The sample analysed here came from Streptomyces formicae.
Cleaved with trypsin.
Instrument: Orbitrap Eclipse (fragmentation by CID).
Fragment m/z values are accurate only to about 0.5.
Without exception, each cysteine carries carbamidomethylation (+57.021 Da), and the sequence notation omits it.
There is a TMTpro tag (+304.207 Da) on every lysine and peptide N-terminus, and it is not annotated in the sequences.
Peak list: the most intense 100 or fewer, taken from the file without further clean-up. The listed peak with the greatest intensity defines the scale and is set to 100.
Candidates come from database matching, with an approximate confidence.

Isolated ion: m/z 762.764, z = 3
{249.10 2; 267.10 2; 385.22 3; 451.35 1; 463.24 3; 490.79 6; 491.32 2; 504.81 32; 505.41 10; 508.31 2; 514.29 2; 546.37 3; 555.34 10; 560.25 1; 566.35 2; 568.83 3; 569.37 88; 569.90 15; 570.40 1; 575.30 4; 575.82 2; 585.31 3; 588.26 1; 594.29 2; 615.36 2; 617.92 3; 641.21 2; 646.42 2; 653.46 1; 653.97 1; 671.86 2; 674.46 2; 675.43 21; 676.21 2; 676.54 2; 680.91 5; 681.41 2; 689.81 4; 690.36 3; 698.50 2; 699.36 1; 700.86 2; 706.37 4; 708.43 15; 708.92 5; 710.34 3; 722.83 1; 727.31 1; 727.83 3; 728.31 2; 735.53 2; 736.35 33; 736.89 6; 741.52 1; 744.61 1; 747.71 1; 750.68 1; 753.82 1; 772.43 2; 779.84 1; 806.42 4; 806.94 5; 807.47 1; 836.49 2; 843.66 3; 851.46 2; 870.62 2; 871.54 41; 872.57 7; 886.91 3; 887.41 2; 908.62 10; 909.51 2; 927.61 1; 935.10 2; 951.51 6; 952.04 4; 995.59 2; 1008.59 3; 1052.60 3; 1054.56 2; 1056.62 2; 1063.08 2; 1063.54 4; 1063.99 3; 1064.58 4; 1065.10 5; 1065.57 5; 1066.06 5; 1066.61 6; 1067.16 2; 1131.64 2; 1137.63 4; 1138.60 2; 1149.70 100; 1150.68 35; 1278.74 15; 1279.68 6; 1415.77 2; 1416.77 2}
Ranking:
  LGAEPVHEPGSPLLAEPIR	99%
Theoretical neutral mass: 2285.2704 Da; Bonds covered: 12 of 18; Taxon: Streptomyces formicae; Residues whose order the peaks leave open: L1-A3, P5-V6, P12-L13, A15-E16, P17-I18
Peaks accounted for: 385.22 is y3, 504.81 is b7²⁺, 546.37 is b3, 569.37 is b8²⁺, 585.31 is y5, 617.92 is b9²⁺, 646.42 is b10²⁺, 675.43 is b4, 680.91 is b11-H2O²⁺, 689.81 is b11²⁺, 698.50 is y6, 699.36 is y6 13C, 708.43 is y13²⁺, 806.42 is y15²⁺, 851.46 is b14²⁺, 871.54 is b6, 872.57 is b6 13C, 908.62 is y8, 909.51 is y8 13C, 951.51 is b16²⁺, 995.59 is y9, 1008.59 is b7, 1052.60 is y10, 1056.62 is b18²⁺, 1131.64 is y11-H2O, 1137.63 is b8, 1138.60 is b8 13C, 1149.70 is y11, 1150.68 is y11 13C, 1278.74 is y12, 1279.68 is y12 13C, 1415.77 is y13, 1416.77 is y13 13C